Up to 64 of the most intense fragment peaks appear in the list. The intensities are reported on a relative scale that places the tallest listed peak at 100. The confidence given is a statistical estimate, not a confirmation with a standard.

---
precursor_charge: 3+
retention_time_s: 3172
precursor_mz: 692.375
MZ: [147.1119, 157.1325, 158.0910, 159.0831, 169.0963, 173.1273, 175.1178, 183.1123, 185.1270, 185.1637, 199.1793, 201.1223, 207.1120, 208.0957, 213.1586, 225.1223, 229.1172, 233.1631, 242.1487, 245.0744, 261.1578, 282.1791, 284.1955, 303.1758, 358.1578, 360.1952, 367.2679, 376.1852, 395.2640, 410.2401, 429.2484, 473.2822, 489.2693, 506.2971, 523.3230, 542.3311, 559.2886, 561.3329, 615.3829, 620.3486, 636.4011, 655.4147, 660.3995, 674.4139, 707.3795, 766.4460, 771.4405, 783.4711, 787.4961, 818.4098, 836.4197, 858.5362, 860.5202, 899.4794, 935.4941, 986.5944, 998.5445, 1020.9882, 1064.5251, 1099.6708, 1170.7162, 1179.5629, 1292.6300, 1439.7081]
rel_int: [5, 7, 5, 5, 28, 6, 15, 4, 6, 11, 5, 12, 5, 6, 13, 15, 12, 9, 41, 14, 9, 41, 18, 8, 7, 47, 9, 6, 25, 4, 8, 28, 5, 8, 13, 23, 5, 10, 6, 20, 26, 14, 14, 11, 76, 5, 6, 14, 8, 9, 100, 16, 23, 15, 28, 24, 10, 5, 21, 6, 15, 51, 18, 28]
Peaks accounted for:
175.1178,y1 +R
303.1758,y2 +Q
360.1952,y3 +G
473.2822,y4 +L
620.3486,y5 +F
707.3795,y6 +S
836.4197,y7 +E
935.4941,y8 +V
1064.5251,y9 +E
1179.5629,y10 +D
1292.6300,y11 +I
1439.7081,y12 +F
242.1487,b2 +LQ
410.2401,b4 +PA
523.3230,b5 +I
636.4011,b6 +I
783.4711,b7 +F
158.0910,y1-17
818.4098,y7-18
225.1223,b2-17
506.2971,b5-17
766.4460,b7-17
157.1325,internal-AI-28
169.0963,internal-PA
185.1270,internal-AI
201.1223,internal-ID-28
229.1172,internal-ID
233.1631,internal-IF-28
245.0744,internal-DE
261.1578,internal-IF
282.1791,internal-PAI
358.1578,internal-IDE
376.1852,internal-FID
395.2640,internal-PAII
489.2693,internal-IFID
542.3311,internal-PAIIF
655.4147,internal-PAIIFI
Candidate: LQPAIIFIDEVESFLGQR (prob. 0.99)
Chemical formula: C96H151N23O28
Monoisotopic mass: 2074.1099 Da
Backbone bonds with an ion: 15 of 17
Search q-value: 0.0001
Taxon: Arabidopsis thaliana
Stretches of unproven order: L1-Q2, P3-A4

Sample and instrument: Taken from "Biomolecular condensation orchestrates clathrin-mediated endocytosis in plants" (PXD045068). The sample originates from Arabidopsis thaliana. Sample conditions: strain: PSB-D; material: cell suspension culture. Digestion was done with trypsin. Data were collected on Q Exactive.